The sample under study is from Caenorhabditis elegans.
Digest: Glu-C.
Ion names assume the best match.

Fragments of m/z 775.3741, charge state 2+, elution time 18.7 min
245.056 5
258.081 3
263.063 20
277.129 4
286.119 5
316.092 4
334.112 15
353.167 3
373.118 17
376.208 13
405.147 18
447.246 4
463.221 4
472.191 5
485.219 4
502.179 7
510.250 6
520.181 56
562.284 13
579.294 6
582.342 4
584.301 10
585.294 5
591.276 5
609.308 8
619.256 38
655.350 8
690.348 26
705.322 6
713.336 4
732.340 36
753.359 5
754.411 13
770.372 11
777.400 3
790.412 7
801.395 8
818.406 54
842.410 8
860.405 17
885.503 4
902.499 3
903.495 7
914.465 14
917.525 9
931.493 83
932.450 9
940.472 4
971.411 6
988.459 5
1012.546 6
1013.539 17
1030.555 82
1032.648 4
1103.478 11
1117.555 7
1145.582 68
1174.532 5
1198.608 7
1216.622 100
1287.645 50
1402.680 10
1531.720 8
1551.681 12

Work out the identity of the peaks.
y5 520.181
y6 619.256
y7 732.340
y8 860.405
y9 988.459
y10 1103.478
y11 1174.532
b5 562.284
b6 690.348
b7 818.406
b8 931.493
b9 1030.555
b10 1145.582
b11 1216.622
b12 1287.645
b13 1402.680
y5-H2O 502.179
b8-NH3 914.465
b9-H2O 1012.546
b9-NH3 1013.539
b11-H2O 1198.608
a7 790.412
a8 903.495

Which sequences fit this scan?
LYVADQQLVDAADE
P(correct): 0.99

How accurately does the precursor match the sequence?
The error is +1.9 ppm, given a calculated m/z of 775.3727.

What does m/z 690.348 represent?
m/z 690.348 is due to b6, that is, the first 6 residues (LYVADQ), charge 1+.